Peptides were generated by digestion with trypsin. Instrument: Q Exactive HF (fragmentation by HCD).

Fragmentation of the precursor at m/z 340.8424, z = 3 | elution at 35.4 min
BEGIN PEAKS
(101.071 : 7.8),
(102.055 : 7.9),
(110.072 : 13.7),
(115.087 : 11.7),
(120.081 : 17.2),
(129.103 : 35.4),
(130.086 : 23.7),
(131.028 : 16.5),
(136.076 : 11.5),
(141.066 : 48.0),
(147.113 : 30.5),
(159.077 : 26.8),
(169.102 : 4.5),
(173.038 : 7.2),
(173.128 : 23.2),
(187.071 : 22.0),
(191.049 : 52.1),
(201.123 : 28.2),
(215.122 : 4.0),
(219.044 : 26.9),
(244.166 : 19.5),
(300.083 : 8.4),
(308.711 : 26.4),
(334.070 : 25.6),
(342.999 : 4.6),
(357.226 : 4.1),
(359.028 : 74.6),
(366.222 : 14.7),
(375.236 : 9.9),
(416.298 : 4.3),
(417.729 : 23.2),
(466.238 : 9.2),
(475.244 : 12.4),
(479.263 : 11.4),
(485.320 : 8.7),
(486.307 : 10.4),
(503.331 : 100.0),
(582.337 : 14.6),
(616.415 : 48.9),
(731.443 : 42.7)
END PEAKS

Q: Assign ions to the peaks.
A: {"y_1 +K": 147.113, "y_3 +RL": 416.298, "y_4 +S": 503.331, "y_5 +I": 616.415, "y_5^2+": 308.711, "y_6 +D": 731.443, "y_6^2+": 366.222, "y_7^2+ +C": 417.729, "y_8^2+ +D": 475.244, "b_2 +AD": 187.071, "y_1-H2O": 129.103, "y_1-NH3": 130.086, "y_4-H2O": 485.320, "y_4-NH3": 486.307, "y_8-H2O^2+": 466.238, "a_2": 159.077, "internal IS-CO": 173.128, "internal DC-CO": 191.049, "internal IS": 201.123, "internal DC": 219.044, "internal DCD": 334.070, "internal ISR": 357.226}

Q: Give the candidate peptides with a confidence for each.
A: ADCDISRLK (confidence 99%)